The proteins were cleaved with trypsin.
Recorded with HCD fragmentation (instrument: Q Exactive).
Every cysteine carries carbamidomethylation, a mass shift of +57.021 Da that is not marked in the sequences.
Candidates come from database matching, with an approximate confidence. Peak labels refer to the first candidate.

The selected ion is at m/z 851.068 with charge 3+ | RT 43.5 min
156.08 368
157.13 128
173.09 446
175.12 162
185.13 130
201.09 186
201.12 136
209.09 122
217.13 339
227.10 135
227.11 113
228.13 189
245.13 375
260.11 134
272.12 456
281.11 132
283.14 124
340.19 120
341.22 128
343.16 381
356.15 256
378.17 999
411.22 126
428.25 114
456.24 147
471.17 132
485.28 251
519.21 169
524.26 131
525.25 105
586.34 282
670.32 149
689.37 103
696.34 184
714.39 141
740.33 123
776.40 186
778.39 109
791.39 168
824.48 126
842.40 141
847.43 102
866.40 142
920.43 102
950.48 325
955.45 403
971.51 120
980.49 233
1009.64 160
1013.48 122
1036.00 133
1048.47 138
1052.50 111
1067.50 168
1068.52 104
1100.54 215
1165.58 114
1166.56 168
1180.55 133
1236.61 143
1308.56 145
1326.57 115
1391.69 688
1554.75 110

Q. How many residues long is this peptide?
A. It contains 22 residues.

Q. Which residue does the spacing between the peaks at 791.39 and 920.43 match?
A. The gap comes to 129.04. The residue that fits is glutamate (E), residue mass 129.04.

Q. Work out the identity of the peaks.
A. 156.08 y1; 227.11 y2; 272.12 b3; 343.16 b4; 356.15 internal PEE; 428.25 a5; 456.24 b5; 471.17 internal DPEE; 519.21 internal PEEY; 525.25 y8-H2O++; 696.34 y11++; 791.39 y6; 842.40 y13++; 920.43 y7; 955.45 y15++; 1048.47 y17++; 1067.50 y8; 1391.69 y11; 1554.75 y12

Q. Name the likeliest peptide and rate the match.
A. AAEALADPEEYPNLFEHWQIAH
Estimated confidence: 99%

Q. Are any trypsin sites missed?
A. Zero missed sites.

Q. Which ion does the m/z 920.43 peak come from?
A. At m/z 920.43 the ion is y7, which denotes the last 7 residues (EHWQIAH), charge 1+.

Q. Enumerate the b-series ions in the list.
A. b3, b4 and b5.